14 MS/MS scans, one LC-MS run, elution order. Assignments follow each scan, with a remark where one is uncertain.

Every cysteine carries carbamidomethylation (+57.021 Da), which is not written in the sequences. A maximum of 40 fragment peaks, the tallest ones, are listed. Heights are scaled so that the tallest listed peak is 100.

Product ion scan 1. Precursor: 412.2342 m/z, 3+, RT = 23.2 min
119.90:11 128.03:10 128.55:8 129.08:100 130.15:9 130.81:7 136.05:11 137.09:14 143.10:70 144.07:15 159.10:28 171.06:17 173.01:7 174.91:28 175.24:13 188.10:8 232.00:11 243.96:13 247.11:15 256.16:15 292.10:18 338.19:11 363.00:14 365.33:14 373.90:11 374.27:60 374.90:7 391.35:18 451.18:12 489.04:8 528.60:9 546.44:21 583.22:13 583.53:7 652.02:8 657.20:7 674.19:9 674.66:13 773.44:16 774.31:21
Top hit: AVYKVQGN[Deamidated]AKR
How sure: 0.95
Precursor error: -1.8 ppm
What each peak is: 136.05 is Y immonium, 143.10 is a2, 171.06 is b2, 174.91 is y1, 232.00 is b4^2, 373.90 is b7^2, 374.27 is y3, 451.18 is y8^2, 546.44 is y5, 657.20 is y6-NH3, 674.19 is y6, 773.44 is y7

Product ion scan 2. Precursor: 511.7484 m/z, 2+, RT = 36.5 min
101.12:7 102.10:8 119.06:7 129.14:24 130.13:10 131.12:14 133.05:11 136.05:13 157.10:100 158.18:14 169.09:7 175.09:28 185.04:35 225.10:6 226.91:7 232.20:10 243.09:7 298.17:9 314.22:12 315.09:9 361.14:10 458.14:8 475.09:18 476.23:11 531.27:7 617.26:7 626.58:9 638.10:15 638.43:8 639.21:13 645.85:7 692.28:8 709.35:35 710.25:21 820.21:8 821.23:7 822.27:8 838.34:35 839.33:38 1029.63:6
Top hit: AIEAYNQ[Deamidated]GR
How sure: 0.85
Competing matches: AIEAYN[Deamidated]QGR, 0.10
Positional isomers that this scan does not fully resolve.
Precursor error: -0.6 ppm
What each peak is (top candidate): 136.05 is Y immonium, 157.10 is a2 or y1-H2O, 175.09 is y1, 185.04 is b2, 232.20 is y2, 314.22 is b3, 361.14 is y3, 458.14 is y4-NH3, 475.09 is y4, 531.27 is b5-NH3, 638.10 is y5, 692.28 is y6-NH3, 709.35 is y6, 838.34 is y7

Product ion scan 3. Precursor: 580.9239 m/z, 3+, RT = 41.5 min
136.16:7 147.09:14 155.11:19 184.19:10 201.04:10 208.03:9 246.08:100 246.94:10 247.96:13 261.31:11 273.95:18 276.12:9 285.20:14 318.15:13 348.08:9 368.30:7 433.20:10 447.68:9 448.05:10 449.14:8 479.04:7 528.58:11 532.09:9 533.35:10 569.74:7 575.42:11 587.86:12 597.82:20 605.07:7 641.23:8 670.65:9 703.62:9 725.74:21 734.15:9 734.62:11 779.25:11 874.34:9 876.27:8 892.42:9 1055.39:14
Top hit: CIQFHYGGCKGN[Deamidated]GNK
How sure: 0.95
Precursor error: -0.5 ppm
What each peak is: 136.16 is Y immonium, 147.09 is y1, 246.08 is a2, 318.15 is y3, 433.20 is y4, 528.58 is y10^2, 670.65 is y12^2, 734.62 is y13^2, 892.42 is y9, 1055.39 is y10

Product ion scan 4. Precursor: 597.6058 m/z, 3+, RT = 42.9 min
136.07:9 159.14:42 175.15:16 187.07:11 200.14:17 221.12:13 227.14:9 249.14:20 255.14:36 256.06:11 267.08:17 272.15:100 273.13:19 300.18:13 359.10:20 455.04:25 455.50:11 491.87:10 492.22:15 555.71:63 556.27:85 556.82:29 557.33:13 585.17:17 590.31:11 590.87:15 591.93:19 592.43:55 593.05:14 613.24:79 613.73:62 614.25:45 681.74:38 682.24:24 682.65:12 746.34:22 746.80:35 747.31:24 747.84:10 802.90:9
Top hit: WIEHN[Deamidated]GYCQSRPSR
How sure: 0.50
Competing matches: WIEHNGYCQ[Deamidated]SRPSR, 0.40; something else, 0.10
Positional isomers that this scan does not fully resolve.
What each peak is (top candidate): 136.07 is Y immonium, 159.14 is W immonium, 175.15 is y1, 272.15 is a2, 300.18 is b2, 359.10 is y3, 455.04 is y11^3, 555.71 is y9^2, 591.93 is prec-H2O^3, 613.24 is y10^2, 681.74 is y11^2, 746.80 is y12^2, 802.90 is y13^2

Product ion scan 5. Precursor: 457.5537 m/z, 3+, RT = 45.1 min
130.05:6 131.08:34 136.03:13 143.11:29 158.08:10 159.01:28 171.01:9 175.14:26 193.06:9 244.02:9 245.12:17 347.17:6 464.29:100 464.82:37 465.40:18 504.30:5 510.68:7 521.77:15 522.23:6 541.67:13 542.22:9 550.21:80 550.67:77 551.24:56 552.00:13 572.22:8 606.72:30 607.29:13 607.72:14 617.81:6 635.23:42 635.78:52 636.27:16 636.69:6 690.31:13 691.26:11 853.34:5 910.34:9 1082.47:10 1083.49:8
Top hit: TGIGN[Deamidated]GYRGTMSR
How sure: 0.90
Precursor error: -1.1 ppm
What each peak is: 131.08 is a2, 136.03 is Y immonium, 158.08 is y1-NH3, 159.01 is b2, 175.14 is y1, 244.02 is a3 or y2-H2O, 245.12 is y2-NH3, 464.29 is y8^2, 521.77 is y9^2, 550.21 is y10^2, 606.72 is y11^2, 635.78 is y12^2, 690.31 is y6-NH3, 853.34 is y7-NH3, 910.34 is y8-NH3, 1082.47 is y10-NH3, 1083.49 is y10-NH3 M+1

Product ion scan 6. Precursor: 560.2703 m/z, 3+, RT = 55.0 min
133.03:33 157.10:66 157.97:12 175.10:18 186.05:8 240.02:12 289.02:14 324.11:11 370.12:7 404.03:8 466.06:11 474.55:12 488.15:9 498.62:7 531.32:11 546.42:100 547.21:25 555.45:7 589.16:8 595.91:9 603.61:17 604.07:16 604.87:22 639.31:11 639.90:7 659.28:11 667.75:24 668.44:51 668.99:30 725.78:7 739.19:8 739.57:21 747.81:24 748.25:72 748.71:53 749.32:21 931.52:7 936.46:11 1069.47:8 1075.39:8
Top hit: AICGAN[Deamidated]GSPYRENLR
How sure: 0.80
Competing matches: something else, 0.20
What each peak is: 157.10 is a2 or y1-H2O, 175.10 is y1, 474.55 is y7^2, 531.32 is y4, 546.42 is y9^2, 603.61 is y10^2, 639.31 is b12^2 or y11^2, 667.75 is y12^2, 748.25 is y13^2

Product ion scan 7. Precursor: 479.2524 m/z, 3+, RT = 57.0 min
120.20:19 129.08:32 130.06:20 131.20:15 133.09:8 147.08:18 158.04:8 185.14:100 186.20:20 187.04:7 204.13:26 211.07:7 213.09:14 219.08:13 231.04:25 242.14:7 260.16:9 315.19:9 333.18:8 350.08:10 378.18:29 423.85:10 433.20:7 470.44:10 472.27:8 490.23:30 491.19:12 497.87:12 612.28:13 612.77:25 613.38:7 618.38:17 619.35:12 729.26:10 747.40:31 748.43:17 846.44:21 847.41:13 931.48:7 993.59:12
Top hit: VIN[Deamidated]DFVEKGTQGK
How sure: 0.95
Precursor error: -0.1 ppm
What each peak is: 120.20 is F immonium, 129.08 is y1-H2O, 147.08 is y1, 185.14 is a2, 204.13 is y2, 213.09 is b2, 315.19 is y3-NH3, 423.85 is y8^2, 433.20 is y4, 472.27 is y5-H2O, 490.23 is y5, 491.19 is y5 M+1, 612.77 is y11^2, 618.38 is y6, 747.40 is y7, 748.43 is y7 M+1, 846.44 is y8, 847.41 is y8 M+1, 993.59 is y9

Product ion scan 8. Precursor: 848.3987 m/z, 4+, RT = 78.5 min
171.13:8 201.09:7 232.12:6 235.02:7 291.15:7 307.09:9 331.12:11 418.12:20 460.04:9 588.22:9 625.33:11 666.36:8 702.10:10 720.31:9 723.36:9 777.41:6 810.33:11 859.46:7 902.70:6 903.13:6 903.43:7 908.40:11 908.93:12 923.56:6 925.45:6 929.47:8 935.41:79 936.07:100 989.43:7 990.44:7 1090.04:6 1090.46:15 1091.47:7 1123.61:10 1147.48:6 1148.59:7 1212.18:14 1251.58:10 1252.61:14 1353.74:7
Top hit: no confident match

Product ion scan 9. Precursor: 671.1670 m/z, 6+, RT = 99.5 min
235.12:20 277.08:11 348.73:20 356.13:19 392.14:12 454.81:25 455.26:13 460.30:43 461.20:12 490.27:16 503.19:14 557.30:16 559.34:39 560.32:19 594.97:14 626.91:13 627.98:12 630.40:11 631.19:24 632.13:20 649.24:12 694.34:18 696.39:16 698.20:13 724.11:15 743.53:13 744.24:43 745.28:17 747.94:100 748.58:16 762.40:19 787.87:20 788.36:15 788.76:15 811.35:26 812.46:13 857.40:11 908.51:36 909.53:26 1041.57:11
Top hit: QEDFELLCPDGTRKPVKDFASCHLAQAPN[Deamidated]HVVVSR
How sure: 0.90
Precursor error: +0.2 ppm
What each peak is: 348.73 is y6^2, 356.13 is b3-NH3, 454.81 is y8^2, 460.30 is y4, 461.20 is y4 M+1, 490.27 is y9^2, 503.19 is b4-NH3, 559.34 is y5, 560.32 is y5 M+1, 631.19 is b5-H2O, 649.24 is b5, 696.39 is y6, 744.24 is b6-H2O, 762.40 is b6, 811.35 is y7, 812.46 is y7 M+1, 857.40 is b7-H2O, 908.51 is y8, 909.53 is y8 M+1

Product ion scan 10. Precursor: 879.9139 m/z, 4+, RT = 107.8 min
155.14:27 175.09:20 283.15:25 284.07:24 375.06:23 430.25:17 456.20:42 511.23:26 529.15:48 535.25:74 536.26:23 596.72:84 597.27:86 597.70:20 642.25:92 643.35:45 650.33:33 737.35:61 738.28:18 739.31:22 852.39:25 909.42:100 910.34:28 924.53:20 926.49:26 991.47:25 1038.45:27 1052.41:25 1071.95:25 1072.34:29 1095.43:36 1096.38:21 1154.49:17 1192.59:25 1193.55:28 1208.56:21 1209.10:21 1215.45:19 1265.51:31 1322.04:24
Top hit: ADDKVLPGQQYVYVLHANEPSPGEGDSN[Deamidated]CVTR
How sure: 0.98
Precursor error: +0.0 ppm
What each peak is: 175.09 is y1, 430.25 is b4, 511.23 is b5-H2O, 529.15 is b5, 535.25 is y4, 536.26 is y4 M+1, 596.72 is y11^2, 642.25 is b6, 643.35 is b6 M+1, 650.33 is y5, 737.35 is y6, 738.28 is y6 M+1, 739.31 is b13^2 or b7, 852.39 is y7, 909.42 is y8, 910.34 is y8 M+1, 924.53 is b9, 1038.45 is y9, 1095.43 is y10, 1096.38 is y10 M+1, 1192.59 is y11

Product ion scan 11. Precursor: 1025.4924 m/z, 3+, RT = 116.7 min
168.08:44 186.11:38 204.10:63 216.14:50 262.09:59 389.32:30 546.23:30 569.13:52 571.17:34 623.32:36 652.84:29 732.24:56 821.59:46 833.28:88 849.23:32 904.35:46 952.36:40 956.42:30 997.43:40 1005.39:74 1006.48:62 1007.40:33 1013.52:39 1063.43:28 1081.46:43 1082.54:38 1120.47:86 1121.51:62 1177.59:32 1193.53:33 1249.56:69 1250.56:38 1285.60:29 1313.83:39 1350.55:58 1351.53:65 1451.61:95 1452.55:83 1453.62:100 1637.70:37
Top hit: DTSKNQFFLKLNSVTTEDTATYYCAR at M+1
How sure: 0.98
What each peak is: 546.23 is b5, 569.13 is y4, 652.84 is b11-H2O^2, 732.24 is y5, 833.28 is y6, 904.35 is y7, 997.43 is y17^2, 1005.39 is y8, 1063.43 is b9-H2O, 1081.46 is b9, 1120.47 is y9, 1121.51 is y9 M+1, 1249.56 is y10, 1250.56 is y10 M+1, 1350.55 is y11, 1451.61 is y12, 1452.55 is y12 M+1, 1637.70 is y14

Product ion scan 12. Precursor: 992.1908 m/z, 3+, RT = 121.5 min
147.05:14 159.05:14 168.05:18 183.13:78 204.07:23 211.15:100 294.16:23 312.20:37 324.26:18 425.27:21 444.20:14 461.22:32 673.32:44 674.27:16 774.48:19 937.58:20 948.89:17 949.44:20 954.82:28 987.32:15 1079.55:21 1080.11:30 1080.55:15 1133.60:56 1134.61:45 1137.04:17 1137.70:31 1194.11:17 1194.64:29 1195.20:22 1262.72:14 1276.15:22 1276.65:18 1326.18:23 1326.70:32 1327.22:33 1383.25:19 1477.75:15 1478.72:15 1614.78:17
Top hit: IPITYNN[Deamidated]GILFIHTDKPVYTPDQSVK
How sure: 0.90
Competing matches: IPITYN[Deamidated]NGILFIHTDKPVYTPDQSVK, 0.05
Positional isomers that this scan does not fully resolve.
Precursor error: +0.6 ppm
What each peak is (top candidate): 147.05 is y1, 183.13 is a2, 211.15 is b2, 324.26 is b3, 425.27 is b4, 444.20 is y4-NH3, 461.22 is y4, 673.32 is y6, 674.27 is y6 M+1, 774.48 is y7, 937.58 is y8, 954.82 is y25^3, 1079.55 is y19^2, 1133.60 is y10, 1134.61 is y10 M+1, 1137.04 is y20^2, 1194.11 is y21^2, 1276.15 is y22^2, 1326.18 is y23^2, 1477.75 is y13, 1478.72 is y13 M+1, 1614.78 is y14

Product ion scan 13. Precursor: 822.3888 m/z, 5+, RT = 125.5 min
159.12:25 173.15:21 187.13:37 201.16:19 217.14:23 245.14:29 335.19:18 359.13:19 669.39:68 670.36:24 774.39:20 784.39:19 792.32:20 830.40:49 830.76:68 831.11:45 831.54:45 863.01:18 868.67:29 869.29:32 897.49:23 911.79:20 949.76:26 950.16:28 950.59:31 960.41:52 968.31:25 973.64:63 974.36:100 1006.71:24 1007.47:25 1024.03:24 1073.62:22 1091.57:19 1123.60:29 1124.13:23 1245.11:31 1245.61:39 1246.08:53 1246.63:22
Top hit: VSN[Deamidated]GAGSMSVSLVADENPFAQGALRSEDCFILDHGRDGK
How sure: 0.35
Competing matches: something else, 0.65
What each peak is: 159.12 is a2, 187.13 is b2, 335.19 is y6^2, 359.13 is b4, 669.39 is y6, 670.36 is y6 M+1, 774.39 is b9-H2O, 784.39 is y7, 792.32 is b9, 830.76 is y22^3, 868.67 is y23^3, 897.49 is y8, 911.79 is y24^3, 950.16 is y25^3, 960.41 is b11-H2O, 968.31 is b20^2, 973.64 is y26^3, 1006.71 is y27^3, 1073.62 is b12-H2O or y29^3, 1091.57 is b12, 1245.11 is y22^2

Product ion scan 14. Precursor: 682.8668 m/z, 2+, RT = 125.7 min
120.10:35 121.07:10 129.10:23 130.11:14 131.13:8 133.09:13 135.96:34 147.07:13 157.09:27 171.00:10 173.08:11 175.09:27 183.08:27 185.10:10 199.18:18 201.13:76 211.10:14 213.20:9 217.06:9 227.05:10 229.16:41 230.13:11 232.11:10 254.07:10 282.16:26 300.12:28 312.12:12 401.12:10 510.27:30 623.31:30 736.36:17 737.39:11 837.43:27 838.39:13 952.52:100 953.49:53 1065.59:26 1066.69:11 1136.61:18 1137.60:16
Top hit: none found

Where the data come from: In terms of species, the sample is from Mus musculus. Protein cleavage by trypsin. The fragment scans are low resolution (about ±0.5 m/z).